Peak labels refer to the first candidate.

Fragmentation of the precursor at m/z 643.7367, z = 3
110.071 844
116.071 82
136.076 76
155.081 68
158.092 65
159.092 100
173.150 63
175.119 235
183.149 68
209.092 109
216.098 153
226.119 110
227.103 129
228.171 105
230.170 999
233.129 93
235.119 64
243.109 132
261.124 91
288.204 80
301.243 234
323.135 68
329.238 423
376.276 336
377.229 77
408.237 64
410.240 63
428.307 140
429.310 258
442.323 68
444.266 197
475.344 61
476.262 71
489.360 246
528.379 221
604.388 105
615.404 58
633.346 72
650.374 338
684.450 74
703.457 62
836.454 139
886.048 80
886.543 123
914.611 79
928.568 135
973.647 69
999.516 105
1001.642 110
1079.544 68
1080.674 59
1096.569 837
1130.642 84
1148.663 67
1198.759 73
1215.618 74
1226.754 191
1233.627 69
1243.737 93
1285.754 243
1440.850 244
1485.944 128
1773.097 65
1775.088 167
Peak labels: 376.276 (y1), 489.360 (y2), 604.388 (y3), 703.457 (y4), 928.568 (y6), 1485.944 (y9), 329.238 (b1), 444.266 (b2), 914.611 (b4), 1001.642 (b5), 1226.754 (b7), 1440.850 (b9), 301.243 (a1), 973.647 (a5), 1198.759 (a7), 230.170 (cleaved tag)
Best hit: (+229.16)-VDLK(+229.16)SPQVDIK(+229.16) (high)
Elemental formula: C79[13C]12H156N17[15N]3O24; Intensity explained: 36%; Bonds covered: 8 of 10

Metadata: Sample from Homo sapiens. Pilot study mapping proteome and phosphoproteome changes in Barrett's esophagus lesions versus paired adjacent normal squamous tissue and biopsies from non-Barrett's patients. Two cohorts of ten biopsies each (discovery, deeply fractionated; validation, shallow) were TMT-multiplexed, with phosphopeptide enrichment. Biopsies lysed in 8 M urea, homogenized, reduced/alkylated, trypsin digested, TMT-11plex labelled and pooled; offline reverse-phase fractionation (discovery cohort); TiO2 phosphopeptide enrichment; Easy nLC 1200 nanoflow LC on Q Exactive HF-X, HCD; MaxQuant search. Recorded for this sample: material: esophageal biopsy; multiplexed: Barrett's esophagus, paired adjacent normal and non-Barrett's control biopsies. Digestion enzyme: trypsin. Which instrument? Q Exactive HF-X. Fragment peaks have been charge-reduced to 1+ wherever their charge could be determined.